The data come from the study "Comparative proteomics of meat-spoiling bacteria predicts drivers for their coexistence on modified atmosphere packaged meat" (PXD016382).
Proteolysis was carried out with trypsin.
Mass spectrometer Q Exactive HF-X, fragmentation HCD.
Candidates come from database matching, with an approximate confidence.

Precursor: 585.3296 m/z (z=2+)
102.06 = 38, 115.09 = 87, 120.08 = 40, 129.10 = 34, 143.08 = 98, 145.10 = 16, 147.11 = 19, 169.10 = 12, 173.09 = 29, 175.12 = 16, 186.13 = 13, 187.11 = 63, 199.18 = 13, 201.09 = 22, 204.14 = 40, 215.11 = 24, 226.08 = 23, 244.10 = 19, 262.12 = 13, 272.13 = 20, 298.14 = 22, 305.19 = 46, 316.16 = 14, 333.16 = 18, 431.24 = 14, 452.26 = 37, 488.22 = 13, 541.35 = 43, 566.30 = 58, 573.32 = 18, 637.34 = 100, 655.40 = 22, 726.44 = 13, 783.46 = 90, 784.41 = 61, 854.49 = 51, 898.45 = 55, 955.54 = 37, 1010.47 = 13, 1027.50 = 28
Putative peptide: N[+0.9840]VTAGANPVGIR [85%]; or none of these [15%]
Formula: C49H84N16O17 | Calculated mass: 1168.6200 Da | Error: +21.0 ppm | Explained intensity: 28% | Bond coverage: 7 of 11 | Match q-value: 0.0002
Fragment assignments: 175.12 y1, 187.11 a2, 215.11 b2, 298.14 b3-H2O, 316.16 b3, 541.35 y5, 655.40 y6, 726.44 y7, 783.46 y8, 854.49 y9, 955.54 y10